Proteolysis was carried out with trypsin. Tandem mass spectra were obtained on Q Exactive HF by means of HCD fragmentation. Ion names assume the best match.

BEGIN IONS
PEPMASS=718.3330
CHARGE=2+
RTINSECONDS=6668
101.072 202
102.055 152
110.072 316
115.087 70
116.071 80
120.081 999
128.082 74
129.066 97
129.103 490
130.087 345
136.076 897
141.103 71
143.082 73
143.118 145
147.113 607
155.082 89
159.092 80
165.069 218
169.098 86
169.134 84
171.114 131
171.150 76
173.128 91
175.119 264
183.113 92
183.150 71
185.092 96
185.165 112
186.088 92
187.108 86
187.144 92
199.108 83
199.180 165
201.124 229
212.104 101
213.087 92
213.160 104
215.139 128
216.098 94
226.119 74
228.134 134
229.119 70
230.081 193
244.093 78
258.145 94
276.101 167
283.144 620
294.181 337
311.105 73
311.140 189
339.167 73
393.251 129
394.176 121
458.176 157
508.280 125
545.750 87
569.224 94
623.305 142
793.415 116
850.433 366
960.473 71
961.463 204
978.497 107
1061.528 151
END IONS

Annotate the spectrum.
{"Imm-Q": 101.072, "Imm-F": 120.081, "y1-H2O": 129.103, "y1-NH3": 130.087, "Imm-Y": 136.076, "int(GI-CO)": 143.118, "y1": 147.113, "int(GI)": 171.114, "int(QG)": 186.088, "int(ID-CO)": 201.124, "int(GGI)": 228.134, "int(ID)": 229.119, "int(M[Oxidation]Q)": 276.101, "a2": 283.144, "y2": 294.181, "int(YM[Oxidation])": 311.105, "b2": 311.140, "y3": 393.251, "b3-CH4SO": 394.176, "b3": 458.176, "y4": 508.280, "y5": 623.305, "y7": 793.415, "y8": 850.433, "y9-H2O": 960.473, "y9-NH3": 961.463, "y9": 978.497, "y10-CH4SO": 1061.528}

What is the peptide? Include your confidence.
#1 FYM[Oxidation]QGGIDDVFK | confident

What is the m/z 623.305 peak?
That peak, m/z 623.305, is y5: the last 5 residues (DDVFK), charge 1+.